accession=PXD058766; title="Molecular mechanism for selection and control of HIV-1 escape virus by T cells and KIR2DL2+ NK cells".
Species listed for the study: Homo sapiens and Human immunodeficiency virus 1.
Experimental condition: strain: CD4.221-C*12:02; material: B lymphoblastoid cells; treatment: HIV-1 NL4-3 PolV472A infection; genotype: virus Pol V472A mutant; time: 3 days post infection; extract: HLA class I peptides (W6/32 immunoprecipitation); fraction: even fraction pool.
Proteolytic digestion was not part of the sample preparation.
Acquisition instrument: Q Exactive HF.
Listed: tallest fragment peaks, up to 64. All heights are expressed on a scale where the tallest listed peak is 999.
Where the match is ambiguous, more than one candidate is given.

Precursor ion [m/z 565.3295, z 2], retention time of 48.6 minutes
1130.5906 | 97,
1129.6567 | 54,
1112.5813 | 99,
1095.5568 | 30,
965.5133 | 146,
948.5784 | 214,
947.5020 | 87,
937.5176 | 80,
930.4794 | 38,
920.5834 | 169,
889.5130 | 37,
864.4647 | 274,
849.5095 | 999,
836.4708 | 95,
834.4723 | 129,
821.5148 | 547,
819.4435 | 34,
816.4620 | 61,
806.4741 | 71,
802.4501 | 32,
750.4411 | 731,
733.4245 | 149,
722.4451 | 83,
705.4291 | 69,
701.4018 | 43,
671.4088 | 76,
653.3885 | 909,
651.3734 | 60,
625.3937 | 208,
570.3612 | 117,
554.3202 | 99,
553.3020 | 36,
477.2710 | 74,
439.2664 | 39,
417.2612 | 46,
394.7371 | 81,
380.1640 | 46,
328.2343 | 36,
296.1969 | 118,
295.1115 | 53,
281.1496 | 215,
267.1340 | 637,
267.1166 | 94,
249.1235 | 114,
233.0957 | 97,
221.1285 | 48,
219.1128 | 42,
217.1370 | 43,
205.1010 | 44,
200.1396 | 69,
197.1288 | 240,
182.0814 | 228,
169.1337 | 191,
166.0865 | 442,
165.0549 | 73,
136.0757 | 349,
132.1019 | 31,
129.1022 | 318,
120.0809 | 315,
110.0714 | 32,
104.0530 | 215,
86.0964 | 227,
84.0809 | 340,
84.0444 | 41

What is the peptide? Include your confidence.
FLRHVPVVY
ID confidence: high

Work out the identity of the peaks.
b7	849.5095
b5	653.3885
b6	750.4411
a7	821.5148
immonium Y	136.0757
immonium F	120.0809
int VP	197.1288
y1	182.0814
immonium L/I	86.0964
y2	281.1496
b8	948.5784
a5	625.3937
int VP-CO	169.1337
a8	920.5834
int VPV	296.1969
b4	554.3202
a6	722.4451
y4	477.2710
p	1129.6567
b3	417.2612
immonium H	110.0714
Looks chimeric with: KAKEIYMTF (2+, m/z 565.80): y1 166.0865, b2 200.1396, y2 267.1340, b3 328.2343, b5 570.3612, b6 733.4245, b7 864.4647, b8 965.5133